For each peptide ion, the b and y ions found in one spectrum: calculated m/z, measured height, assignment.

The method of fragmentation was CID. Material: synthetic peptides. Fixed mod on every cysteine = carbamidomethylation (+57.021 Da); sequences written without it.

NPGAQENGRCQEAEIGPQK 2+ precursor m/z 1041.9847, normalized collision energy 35
340.16: 7 <b4>
372.22: 73 <y3>
429.25: 292 <y4>
468.22: 8 <b5>
500.26: 6 <y9++>
542.33: 241 <y5>
542.73: 241 <b10++>
580.27: 27 <y10++>
597.26: 39 <b6>
671.28: 93 <b12++>
671.37: 93 <y6>
686.84: 1 <y12++>
706.80: 25 <b13++>
711.31: 14 <b7>
742.41: 159 <y7>
743.86: 67 <y13++>
768.33: 9 <b8>
771.32: 51 <b14++>
808.38: 21 <y14++>
827.87: 24 <b15++>
856.38: 29 <b16++>
871.45: 39 <y8>
872.41: 54 <y15++>
904.90: 6 <b17++>
907.93: 170 <y16++>
924.43: 49 <b9>
936.44: 999 <y17++>
968.93: 67 <b18++>
984.96: 427 <y18++>
999.51: 20 <y9>
1084.46: 19 <b10>
1159.54: 43 <y10>
1212.52: 51 <b11>
1315.64: 23 <y11>
1341.56: 228 <b12>
1372.66: 58 <y12>
1412.60: 125 <b13>
1486.71: 88 <y13>
1541.64: 369 <b14>
1615.75: 30 <y14>
1654.72: 373 <b15>
1711.75: 196 <b16>
1743.81: 18 <y15>
1814.84: 10 <y16>
1871.87: 8 <y17>
1968.92: 1 <y18>

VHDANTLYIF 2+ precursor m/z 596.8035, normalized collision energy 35
166.09: 1 <y1>
237.13: 10 <b2>
269.12: 2 <b5++>
279.17: 336 <y2>
352.16: 8 <b3>
376.19: 18 <b7++>
423.20: 9 <b4>
442.23: 135 <y3>
457.72: 568 <b8++>
514.26: 901 <b9++>
537.24: 44 <b5>
547.27: 33 <y9++>
555.32: 42 <y4>
638.29: 36 <b6>
656.37: 22 <y5>
751.37: 283 <b7>
770.41: 5 <y6>
841.45: 6 <y7>
914.44: 999 <b8>
956.47: 10 <y8>
1027.52: 256 <b9>
1093.53: 1 <y9>

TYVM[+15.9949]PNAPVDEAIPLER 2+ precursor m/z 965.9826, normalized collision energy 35
265.12: 1 <b2>
304.16: 8 <y2>
364.19: 48 <b3>
417.25: 6 <y3>
511.22: 184 <b4>
514.30: 999 <y4>
521.28: 1 <y9++>
569.81: 8 <y10++>
605.33: 5 <y11++>
608.27: 4 <b5>
627.38: 85 <y5>
662.35: 4 <y12++>
698.42: 46 <y6>
710.88: 208 <y13++>
722.32: 16 <b6>
784.39: 245 <y14++>
793.35: 112 <b7>
827.46: 61 <y7>
833.93: 116 <y15++>
890.41: 11 <b8>
915.46: 5 <y16++>
942.49: 61 <y8>
989.48: 20 <b9>
1041.56: 10 <y9>
1104.50: 31 <b10>
1138.61: 391 <y10>
1209.65: 70 <y11>
1233.55: 19 <b11>
1304.58: 40 <b12>
1323.69: 19 <y12>
1417.67: 501 <b13>
1420.74: 762 <y13>
1514.72: 3 <b14>
1567.78: 27 <y14>
1627.80: 8 <b15>
1666.85: 5 <y15>
1756.85: 20 <b16>